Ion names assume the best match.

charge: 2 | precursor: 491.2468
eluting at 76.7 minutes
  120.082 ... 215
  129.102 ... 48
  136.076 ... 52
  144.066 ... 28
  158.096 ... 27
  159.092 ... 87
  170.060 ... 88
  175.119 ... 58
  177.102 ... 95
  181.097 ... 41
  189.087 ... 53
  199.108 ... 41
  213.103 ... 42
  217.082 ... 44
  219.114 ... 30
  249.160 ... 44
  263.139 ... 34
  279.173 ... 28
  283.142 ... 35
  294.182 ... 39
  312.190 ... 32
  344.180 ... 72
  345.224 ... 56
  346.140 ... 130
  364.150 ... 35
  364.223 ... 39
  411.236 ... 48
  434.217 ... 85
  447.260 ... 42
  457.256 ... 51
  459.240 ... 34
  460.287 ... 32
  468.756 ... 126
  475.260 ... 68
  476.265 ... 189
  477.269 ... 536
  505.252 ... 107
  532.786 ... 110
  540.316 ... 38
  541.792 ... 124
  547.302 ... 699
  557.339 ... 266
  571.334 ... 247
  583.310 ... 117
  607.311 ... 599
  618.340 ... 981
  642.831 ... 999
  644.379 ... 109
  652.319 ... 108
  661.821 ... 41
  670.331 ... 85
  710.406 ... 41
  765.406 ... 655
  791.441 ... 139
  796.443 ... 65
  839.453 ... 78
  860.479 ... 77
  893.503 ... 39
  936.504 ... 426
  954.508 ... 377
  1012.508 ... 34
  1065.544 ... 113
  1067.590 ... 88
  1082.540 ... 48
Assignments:
* 345.224 = y3 +GRL
* 476.265 = y4 +M
* 547.302 = y5 +A
* 618.340 = y6 +A
* 765.406 = y7 +F
* 217.082 = b2 +DT
* 364.150 = b3 +F
* 459.240 = y4-NH3
* 346.140 = b3-H2O
* 189.087 = a2
* 120.082 = Imm-F
Call: DTFAAMGRL
Reliability: 99%
Other candidates: nothing close
Modified residues: none
Monoisotopic mass: 980.4750 Da
Precursor mass error: +4.2 ppm
Explained intensity: 32%

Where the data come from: Species sampled: Mus musculus. Recorded for this sample: strain: CBB6F1; material: mandible (dentary); genotype: wild type; treatment: post-mortem at 21 °C; time: 24 h post-mortem. Peptides were generated by digestion with trypsin. The data come from Q Exactive.